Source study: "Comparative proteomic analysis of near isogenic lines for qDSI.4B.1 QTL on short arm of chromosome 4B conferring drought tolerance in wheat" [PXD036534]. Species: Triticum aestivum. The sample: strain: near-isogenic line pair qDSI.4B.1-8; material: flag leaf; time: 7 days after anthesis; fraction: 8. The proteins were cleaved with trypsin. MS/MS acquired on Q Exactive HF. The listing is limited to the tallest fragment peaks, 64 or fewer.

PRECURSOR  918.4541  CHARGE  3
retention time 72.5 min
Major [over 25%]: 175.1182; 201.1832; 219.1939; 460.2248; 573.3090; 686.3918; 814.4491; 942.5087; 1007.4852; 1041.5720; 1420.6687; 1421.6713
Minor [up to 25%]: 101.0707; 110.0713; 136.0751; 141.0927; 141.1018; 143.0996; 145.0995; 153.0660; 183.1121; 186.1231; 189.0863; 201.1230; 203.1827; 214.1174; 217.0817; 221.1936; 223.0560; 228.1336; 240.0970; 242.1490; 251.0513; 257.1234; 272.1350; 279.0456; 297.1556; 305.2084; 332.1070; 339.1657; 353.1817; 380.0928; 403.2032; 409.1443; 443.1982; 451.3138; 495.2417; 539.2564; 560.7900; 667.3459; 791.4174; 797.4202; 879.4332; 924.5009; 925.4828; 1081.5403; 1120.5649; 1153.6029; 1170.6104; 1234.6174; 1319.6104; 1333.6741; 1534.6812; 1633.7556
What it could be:
- DTDDK(+304.21)QINVTC(+45.99)EVQQLLGNNR: 99%
Mods: an iTRAQ 8-plex tag on K5 and methylthio (MMTS) blocking on C11
Calculated mass: 2752.3427 Da
Error: -0.8 ppm
Cleavages seen: 17 of 20
Labelled peaks: y4 = 460.22, y5 = 573.31, y8 = 942.51, y6 = 686.39, y7 = 814.45, b6 = 1007.49, y9 = 1041.57, y1 = 175.12, y12 isotope = 1421.67, y12 = 1420.67, y11 = 1319.61, b7 = 1120.56, y8-NH3 = 925.48, b8 = 1234.62, immonium Q = 101.07, internal IN = 228.13, internal NV = 214.12, y7-NH3 = 797.42, a2 = 189.09, internal TC(+45.99) = 251.05, y4-NH3 = 443.20, b5 = 879.43, internal C(+45.99)E = 279.05, internal TC(+45.99)E = 380.09, b2 = 217.08, b9 = 1333.67, b9++ = 667.35, y2-NH3 = 272.14, internal QQ = 257.12, internal NV-CO = 186.12, internal VT-H2O = 183.11, y3 = 403.20, internal VT = 201.12, y10-NH3 = 1153.60, y10 = 1170.61, b7++ = 560.79, internal QI = 242.15, b3 = 332.11, y14 = 1633.76, internal DDK(+304.21)Q = 791.42, b6-H2O++ = 495.24, internal TC(+45.99)-CO = 223.06